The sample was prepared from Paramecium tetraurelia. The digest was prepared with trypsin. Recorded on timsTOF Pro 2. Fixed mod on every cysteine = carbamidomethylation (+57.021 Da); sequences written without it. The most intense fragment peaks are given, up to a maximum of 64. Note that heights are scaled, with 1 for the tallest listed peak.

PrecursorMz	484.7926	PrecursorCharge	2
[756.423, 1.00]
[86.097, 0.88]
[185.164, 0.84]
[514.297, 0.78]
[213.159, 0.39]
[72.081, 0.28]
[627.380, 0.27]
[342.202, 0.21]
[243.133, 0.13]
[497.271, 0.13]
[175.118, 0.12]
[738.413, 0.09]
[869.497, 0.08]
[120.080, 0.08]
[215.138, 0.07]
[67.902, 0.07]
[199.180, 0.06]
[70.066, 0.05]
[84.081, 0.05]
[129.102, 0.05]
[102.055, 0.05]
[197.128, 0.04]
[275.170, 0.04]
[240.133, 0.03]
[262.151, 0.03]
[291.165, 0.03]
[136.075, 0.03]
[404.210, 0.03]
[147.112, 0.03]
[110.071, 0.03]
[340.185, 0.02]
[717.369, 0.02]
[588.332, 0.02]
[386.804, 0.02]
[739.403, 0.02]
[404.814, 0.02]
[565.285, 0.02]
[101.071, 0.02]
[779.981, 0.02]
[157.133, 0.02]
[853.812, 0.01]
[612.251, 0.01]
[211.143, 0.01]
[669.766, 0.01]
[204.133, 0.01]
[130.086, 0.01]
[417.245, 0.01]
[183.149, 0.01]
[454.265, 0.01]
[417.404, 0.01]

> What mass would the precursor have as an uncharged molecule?
967.571 Da, the result of (m/z minus 1.00728) times 2.

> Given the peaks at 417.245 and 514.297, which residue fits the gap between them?
Spacing 97.052 -> proline (P), residue mass 97.053.

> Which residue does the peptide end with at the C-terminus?
Arginine [R].

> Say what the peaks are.
175.118 is y_1, 417.245 is y_3, 514.297 is y_4, 627.380 is y_5, 756.423 is y_6, 213.159 is b_2, 342.202 is b_3, 497.271 is y_4-NH3, 738.413 is y_6-H2O, 739.403 is y_6-NH3, 185.164 is a_2, 183.149 is int. IP-CO, 211.143 is int. IP, 215.138 is int. IE-CO, 243.133 is int. IE, 340.185 is int. EIP, 70.066 is P immonium, 72.081 is V immonium, 86.097 is L/I immonium, 102.055 is E immonium

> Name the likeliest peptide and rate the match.
VIEIPLER (confidence 99%)

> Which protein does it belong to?
Uncharacterized protein (GSPATT00010372001, A0CTM1), residues 247 to 254 (other genes whose proteins hold it: 1).

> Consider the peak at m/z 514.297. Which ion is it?
Ion: y_4. m/z: 514.297. Corresponds to the last 4 residues (PLER), charge 1+.

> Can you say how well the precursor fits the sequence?
That is an error of +0.4 ppm, since the calculated m/z is 484.7924.

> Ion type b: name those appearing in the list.
b2 and b3.